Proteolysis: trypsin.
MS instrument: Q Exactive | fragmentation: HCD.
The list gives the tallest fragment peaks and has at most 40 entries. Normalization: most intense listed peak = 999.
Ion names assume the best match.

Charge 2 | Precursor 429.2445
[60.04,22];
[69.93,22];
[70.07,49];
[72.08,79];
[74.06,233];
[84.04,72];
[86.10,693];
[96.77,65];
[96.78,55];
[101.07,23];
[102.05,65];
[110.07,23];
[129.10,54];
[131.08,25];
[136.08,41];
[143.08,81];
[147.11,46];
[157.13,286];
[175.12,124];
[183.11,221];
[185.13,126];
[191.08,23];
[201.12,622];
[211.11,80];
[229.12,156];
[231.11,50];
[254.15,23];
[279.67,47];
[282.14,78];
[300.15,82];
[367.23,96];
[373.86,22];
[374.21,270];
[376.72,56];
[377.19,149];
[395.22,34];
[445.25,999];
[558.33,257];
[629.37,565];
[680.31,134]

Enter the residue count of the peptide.
Peptide length = 8 residues.

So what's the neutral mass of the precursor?
The m/z less the proton mass (1.00728), all multiplied by 2, is 856.474 Da.

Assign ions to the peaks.
175.12 -> y_1 +R, 374.21 -> y_3 +AQ, 445.25 -> y_4 +A, 558.33 -> y_5 +I, 279.67 -> y_5++, 629.37 -> y_6 +A, 229.12 -> b_2 +EV, 300.15 -> b_3 +A, 211.11 -> b_2-H2O, 282.14 -> b_3-H2O, 395.22 -> b_4-H2O, 102.05 -> a_1, 201.12 -> a_2, 143.08 -> int. AA, 157.13 -> int. AI-CO, 185.13 -> int. AI, 72.08 -> immonium V, 84.04 -> immonium E-H2O, 86.10 -> immonium L/I, 101.07 -> immonium Q

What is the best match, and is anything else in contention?
EVAIAAQR [98%]